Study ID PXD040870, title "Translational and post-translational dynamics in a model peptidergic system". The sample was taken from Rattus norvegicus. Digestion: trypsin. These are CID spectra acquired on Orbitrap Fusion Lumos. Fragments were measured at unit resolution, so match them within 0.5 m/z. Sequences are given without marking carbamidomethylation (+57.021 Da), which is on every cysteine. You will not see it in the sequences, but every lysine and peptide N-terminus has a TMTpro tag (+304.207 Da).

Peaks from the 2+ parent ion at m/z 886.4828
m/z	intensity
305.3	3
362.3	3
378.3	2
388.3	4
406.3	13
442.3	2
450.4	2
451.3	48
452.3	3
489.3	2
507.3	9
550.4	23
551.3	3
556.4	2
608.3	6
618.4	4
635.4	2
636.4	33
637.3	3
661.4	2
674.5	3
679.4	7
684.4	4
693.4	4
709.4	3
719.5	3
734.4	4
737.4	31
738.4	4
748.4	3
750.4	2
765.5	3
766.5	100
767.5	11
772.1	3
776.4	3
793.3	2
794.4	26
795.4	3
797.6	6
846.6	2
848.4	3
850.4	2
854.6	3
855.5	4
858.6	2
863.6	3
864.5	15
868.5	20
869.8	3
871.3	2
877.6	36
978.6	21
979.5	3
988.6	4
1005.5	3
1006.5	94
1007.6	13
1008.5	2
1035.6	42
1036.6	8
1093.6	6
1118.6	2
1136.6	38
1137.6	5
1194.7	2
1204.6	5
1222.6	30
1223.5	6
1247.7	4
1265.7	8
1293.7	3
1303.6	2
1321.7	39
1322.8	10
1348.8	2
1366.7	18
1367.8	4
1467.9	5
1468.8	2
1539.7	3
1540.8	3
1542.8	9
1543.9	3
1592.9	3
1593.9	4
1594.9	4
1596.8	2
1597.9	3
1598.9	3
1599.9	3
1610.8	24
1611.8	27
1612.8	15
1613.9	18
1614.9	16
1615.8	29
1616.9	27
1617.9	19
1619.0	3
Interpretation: TTETGPDSEVK
Assignment confidence: 0.99
Lower-ranked matches: -
Precursor error: +0.8 ppm
Matched intensity: 70%
Species: Rattus norvegicus
Precursor neutral mass: 1770.951 Da
Order not shown by the fragments: P6-D7
Assignments:
y_1: 451.3
y_2: 550.4
y_3: 679.4
y_4: 766.5
y_6: 978.6
y_7: 1035.6
y_8: 1136.6
y_9: 1265.7
y_10: 1366.7
b_1: 406.3
b_2: 507.3
b_3: 636.4
b_4: 737.4
b_5: 794.4
b_7: 1006.5
b_8: 1093.6
b_9: 1222.6
b_10: 1321.7
y_3-H2O: 661.4
y_4-H2O: 748.4
y_5-NH3: 864.5
y_8-H2O: 1118.6
y_9-H2O: 1247.7
y_10-H2O: 1348.8
b_2-H2O: 489.3
b_3-H2O: 618.4
b_4-H2O: 719.5
b_5-H2O: 776.4
b_7-H2O: 988.6
b_9-H2O: 1204.6
b_10-H2O: 1303.6
a_1: 378.3
a_3: 608.3
a_4: 709.4
a_10: 1293.7
parent-H2O++: 877.6
y_1 M+1: 452.3
y_2 M+1: 551.3
b_3 M+1: 637.3
b_4 M+1: 738.4
y_4 M+1: 767.5
b_5 M+1: 795.4
y_6 M+1: 979.5
b_7 M+1: 1007.6
y_7 M+1: 1036.6
y_8 M+1: 1137.6
b_9 M+1: 1223.5
b_10 M+1: 1322.8
y_10 M+1: 1367.8